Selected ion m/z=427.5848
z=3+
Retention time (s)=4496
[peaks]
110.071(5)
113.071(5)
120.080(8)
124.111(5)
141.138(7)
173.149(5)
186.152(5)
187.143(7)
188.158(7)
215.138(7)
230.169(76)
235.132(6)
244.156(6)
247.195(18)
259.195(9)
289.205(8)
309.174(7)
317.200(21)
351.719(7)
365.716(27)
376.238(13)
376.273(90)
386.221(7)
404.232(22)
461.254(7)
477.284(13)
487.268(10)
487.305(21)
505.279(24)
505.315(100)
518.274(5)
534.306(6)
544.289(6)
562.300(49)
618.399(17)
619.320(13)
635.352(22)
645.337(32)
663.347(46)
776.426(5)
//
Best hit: [TMT6plex]-SSTGTLEK[TMT6plex] (confident)
Modified residues: a TMT 6/10/11-plex tag on the N-terminus and a TMT 6/10/11-plex tag on K8
Molecular formula: C49[13C]8H99N11[15N]2O19
Calculated monoisotopic mass: 1279.7389 Da
Precursor mass error: -5.0 ppm
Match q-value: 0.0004
Protein match: Glypican-1 (Gpc1, P35053)
Position in protein: 370-377
Measured neutral mass: 1279.733 Da
Peak identities:
y(1)	376.273
y(2)	505.315
y(3)	618.399
b(1)	317.200
b(2)	404.232
b(3)	505.279
b(4)	562.300
b(5)	663.347
b(6)	776.426
y(2)-H2O	487.305
y(2)-H2O 2+	244.156
b(2)-H2O	386.221
b(3)-H2O	487.268
b(4)-H2O	544.289
b(5)-H2O	645.337
a(1)	289.205
a(2)	376.238
a(3)	477.284
a(4)	534.306
a(5)	635.352
internal-TL-CO	187.143
internal-TL	215.138
tag ion	230.169

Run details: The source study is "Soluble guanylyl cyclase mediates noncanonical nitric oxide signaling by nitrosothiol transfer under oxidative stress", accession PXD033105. Species listed for the study: Mus musculus and Rattus norvegicus. The study asks how soluble guanylyl cyclase (GC1) alpha subunit transfers nitrosothiols to other proteins (transnitrosation) under oxidative stress, including to oxidized thioredoxin 1 and RhoA. Cysteine S-nitrosation targets were identified by TMT-labelled quantitative proteomics with biotin-switch enrichment of modified peptides. Proteins were subjected to digestion with trypsin. The peptides were measured on Q Exactive HF.